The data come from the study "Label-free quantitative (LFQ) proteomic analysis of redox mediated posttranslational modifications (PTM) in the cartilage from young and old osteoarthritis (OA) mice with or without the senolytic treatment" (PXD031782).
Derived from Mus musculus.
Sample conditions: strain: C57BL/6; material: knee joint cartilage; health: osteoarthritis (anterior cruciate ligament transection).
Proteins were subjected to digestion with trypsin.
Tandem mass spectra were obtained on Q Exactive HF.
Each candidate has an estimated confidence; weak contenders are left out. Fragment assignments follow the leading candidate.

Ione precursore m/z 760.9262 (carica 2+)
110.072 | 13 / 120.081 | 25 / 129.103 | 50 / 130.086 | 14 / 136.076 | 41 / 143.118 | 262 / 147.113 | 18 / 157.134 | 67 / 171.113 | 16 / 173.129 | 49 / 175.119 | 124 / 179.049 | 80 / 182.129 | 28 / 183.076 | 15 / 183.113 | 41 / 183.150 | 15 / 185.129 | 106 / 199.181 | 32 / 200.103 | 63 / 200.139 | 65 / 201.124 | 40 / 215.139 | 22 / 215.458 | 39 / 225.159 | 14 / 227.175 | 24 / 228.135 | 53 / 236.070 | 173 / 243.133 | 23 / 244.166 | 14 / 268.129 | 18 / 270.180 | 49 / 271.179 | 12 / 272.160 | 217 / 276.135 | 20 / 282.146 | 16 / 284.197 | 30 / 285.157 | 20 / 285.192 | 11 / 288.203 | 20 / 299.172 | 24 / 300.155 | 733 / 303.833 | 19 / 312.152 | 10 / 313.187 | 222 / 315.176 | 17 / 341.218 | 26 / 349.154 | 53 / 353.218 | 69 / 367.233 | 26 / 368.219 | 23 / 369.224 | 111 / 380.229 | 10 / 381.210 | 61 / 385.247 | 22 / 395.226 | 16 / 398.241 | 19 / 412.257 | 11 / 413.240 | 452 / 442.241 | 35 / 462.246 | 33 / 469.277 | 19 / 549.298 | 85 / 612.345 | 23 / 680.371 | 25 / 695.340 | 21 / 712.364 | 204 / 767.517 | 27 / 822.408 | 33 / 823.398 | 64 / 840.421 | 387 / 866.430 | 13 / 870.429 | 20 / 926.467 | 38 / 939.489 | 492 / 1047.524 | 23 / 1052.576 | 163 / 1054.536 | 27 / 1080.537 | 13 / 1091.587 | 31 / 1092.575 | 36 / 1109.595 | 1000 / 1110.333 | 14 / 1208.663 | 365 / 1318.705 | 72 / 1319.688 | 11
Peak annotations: y10 1109.595 | y8 939.489 | y7 840.421 | y11 1208.663 | int. GL-CO 143.118 | b3 313.187 | y6 712.364 | y9 1052.576 | y1 175.119 | b2 185.129 | y5 549.298 | y12-H2O 1318.705 | a2 157.134 | int. QV-CO 200.139 | y7-NH3 823.398 | int. AQ 200.103 | int. QV 228.135 | int. SI-CO 173.129 | int. VGL 270.180 | int. SI-H2O 183.113 | imm(Y) 136.076 | int. SI 201.124 | y10-NH3 1092.575 | y7-H2O 822.408 | y10-H2O 1091.587 | int. LVQ 341.218 | int. AQV 299.172 | y6-NH3 695.340 | y2 288.203 | int. QVG 285.157 | b5 469.277 | int. QVGL 398.241 | int. GL 171.113 | b4-NH3 395.226 | y2-NH3 271.179 | y12-NH3 1319.688 | b4 412.257 | a3 285.192
Match: LAQVGLVQYSSSIR, probability 99%
Modifications: none
Molecular formula: C67H113N19O21
Precursor mass error: +1.3 ppm
Intensity explained: 61%
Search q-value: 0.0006
Precursor neutral mass: 1519.838 Da